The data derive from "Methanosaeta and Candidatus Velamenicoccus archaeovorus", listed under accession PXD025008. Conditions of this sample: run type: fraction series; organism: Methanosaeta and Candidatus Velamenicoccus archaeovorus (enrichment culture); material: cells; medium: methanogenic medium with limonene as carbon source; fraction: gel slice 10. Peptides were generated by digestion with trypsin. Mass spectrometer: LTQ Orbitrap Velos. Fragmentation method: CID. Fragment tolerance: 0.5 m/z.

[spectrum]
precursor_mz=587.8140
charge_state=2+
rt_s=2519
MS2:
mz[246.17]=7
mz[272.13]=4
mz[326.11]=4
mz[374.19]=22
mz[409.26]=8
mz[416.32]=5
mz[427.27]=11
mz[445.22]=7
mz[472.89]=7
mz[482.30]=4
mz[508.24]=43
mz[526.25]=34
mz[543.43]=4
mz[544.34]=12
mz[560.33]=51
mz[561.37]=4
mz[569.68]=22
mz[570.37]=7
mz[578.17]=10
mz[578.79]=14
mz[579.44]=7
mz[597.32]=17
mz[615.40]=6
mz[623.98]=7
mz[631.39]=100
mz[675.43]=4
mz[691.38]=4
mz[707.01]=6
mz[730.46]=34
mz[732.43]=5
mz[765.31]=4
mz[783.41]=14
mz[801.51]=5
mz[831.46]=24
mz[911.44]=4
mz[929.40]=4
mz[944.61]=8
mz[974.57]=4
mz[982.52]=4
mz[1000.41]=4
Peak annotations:
mz,ion
246.17,y2
374.19,y3
560.33,y4
631.39,y5
730.46,y6
831.46,y7
416.32,y7(2+)
944.61,y8
472.89,y8(2+)
445.22,b4
544.34,b5
615.40,b6
801.51,b7
929.40,b8
1000.41,b9
326.11,b3-H2O
427.27,b4-H2O
526.25,b5-H2O
597.32,b6-H2O
783.41,b7-H2O
911.44,b8-H2O
982.52,b9-H2O
578.79,precursor-H2O(2+)
561.37,y4 isotope
Proposed sequence: ETLTVAWQAR 99%
Mods: none; Theoretical neutral mass: 1173.6142 Da; Mass error: -0.7 ppm; Backbone bonds with an ion: 8 of 9; Measured neutral mass: 1173.613 Da